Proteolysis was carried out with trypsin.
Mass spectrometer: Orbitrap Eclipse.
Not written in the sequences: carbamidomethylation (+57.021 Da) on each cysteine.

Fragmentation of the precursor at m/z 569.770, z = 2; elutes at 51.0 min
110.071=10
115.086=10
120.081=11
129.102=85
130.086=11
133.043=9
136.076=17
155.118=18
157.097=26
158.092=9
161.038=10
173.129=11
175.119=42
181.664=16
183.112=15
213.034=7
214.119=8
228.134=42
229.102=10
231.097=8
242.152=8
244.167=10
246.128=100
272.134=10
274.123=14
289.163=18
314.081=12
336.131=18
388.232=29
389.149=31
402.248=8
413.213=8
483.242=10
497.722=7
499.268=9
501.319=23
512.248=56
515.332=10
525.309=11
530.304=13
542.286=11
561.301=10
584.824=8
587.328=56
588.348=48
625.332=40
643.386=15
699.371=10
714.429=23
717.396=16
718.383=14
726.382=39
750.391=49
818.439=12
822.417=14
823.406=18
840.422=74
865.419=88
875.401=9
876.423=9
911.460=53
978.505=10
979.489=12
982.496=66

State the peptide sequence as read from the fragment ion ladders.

For precursor m/z 569.770 and charge 2+: neutral mass 1137.525 Da.

y ladder, read from the C-terminal end, beginning with water plus a proton (19.018):
y1 175.119: +156.101 = R
y ion 530.304: +355.185 = an unresolved gap
y ion 587.328: +57.024 = G
y ion 750.391: +163.063 = Y
y ion 865.419: +115.028 = D
y ion 978.505: +113.086 = L/I
From the final y ion to the whole peptide (MH+): 160.03 = C(+57.02)

The b series is read from the N-terminus and starts from a proton (1.007):
b2 274.123: +273.116 = a gap consistent with C(+57.02) + L/I, or S + W
b3 389.149: +115.026 = D

Reading, N- to C-terminus: CLDYG[355.185 Da]R (unresolved stretches are given as masses). Leu and Ile weigh the same, so both are written L.

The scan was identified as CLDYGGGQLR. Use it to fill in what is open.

The gap of 355.185 is GGQL, calculated 355.186.
Peptide mass: 1137.524 Da (calculated).

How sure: 0.99
Annotated peaks:
133.043,a1+
136.076,imm(Y)
158.092,y1-NH3+
175.119,y1+
246.128,a2+
274.123,b2+
389.149,b3+
530.304,y5+
587.328,y6+
750.391,y7+
865.419,y8+
978.505,y9+